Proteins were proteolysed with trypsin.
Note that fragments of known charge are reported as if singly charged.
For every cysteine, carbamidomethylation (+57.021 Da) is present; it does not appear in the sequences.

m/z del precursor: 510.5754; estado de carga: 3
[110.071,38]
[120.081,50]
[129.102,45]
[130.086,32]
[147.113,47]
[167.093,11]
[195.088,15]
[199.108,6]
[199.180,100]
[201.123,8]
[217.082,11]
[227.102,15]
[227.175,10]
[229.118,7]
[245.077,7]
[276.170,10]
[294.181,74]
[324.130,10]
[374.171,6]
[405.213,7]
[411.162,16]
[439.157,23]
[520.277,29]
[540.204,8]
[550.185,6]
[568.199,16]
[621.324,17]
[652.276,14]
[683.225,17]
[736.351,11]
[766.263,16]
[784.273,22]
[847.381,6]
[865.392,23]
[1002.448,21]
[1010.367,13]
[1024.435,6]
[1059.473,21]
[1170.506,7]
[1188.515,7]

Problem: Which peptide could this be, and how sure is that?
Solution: LIDEGHEDTPEFK
Est. probability: 99%

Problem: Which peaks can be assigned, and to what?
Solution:
ion	m/z
imm. H	110.071
imm. F	120.081
y1-18	129.102
y1-17	130.086
y1	147.113
int GH-28	167.093
int GH	195.088
int TP	199.108
a2	199.180
int ID-28	201.123
int DT	217.082
int PE	227.102
b2	227.175
int ID	229.118
int DE	245.077
y2-18	276.170
y2	294.181
int EGH	324.130
int PEF	374.171
y3-18	405.213
int DEGH	439.157
y4	520.277
y5	621.324
y11^2+	652.276
y6	736.351
y7-18	847.381
y7	865.392
y8	1002.448
y9	1059.473
y10-18	1170.506
y10	1188.515

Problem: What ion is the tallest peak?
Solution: At m/z 199.180 the ion is a2, which denotes the first 2 residues (LI), charge 1+, minus CO.

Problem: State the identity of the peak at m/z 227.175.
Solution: The peak at m/z 227.175 is the ion b2, which here means the first 2 residues (LI), charge 1+.

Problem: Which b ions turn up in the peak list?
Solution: b2.